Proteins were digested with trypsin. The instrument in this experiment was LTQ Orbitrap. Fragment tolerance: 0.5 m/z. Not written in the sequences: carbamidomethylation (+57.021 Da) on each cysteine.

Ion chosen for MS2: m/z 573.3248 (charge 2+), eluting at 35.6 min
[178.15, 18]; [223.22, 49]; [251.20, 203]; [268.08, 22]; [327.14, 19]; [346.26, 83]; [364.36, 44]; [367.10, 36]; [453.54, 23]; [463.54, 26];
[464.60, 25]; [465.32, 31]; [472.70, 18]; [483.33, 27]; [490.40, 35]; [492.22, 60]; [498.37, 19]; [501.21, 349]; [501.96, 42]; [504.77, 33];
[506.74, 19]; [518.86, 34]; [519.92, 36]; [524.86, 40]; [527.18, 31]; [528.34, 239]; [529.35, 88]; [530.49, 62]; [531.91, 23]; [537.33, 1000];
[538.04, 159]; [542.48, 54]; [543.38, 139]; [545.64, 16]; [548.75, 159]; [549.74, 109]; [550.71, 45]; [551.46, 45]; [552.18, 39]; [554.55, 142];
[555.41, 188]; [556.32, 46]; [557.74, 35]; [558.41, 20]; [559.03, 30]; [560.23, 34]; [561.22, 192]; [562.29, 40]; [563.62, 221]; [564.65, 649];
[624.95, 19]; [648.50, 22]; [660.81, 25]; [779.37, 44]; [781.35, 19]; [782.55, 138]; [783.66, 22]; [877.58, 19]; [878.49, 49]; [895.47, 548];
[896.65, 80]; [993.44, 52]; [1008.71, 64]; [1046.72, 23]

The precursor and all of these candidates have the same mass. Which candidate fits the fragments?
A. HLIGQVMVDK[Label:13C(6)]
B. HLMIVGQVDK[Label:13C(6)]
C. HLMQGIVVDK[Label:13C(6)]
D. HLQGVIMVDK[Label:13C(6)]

Candidate A: HLIGQVMVDK[Label:13C(6)].

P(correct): 99%
Assignments: 268.08 y2, 367.10 y3, 498.37 y4, 782.55 y7, 895.47 y8, 1008.71 y9, 251.20 b2, 364.36 b3, 648.50 b6, 779.37 b7, 993.44 b9, 877.58 y8-H2O, 346.26 b3-H2O, 223.22 a2, 564.65 precursor-H2O++, 783.66 y7 isotope, 896.65 y8 isotope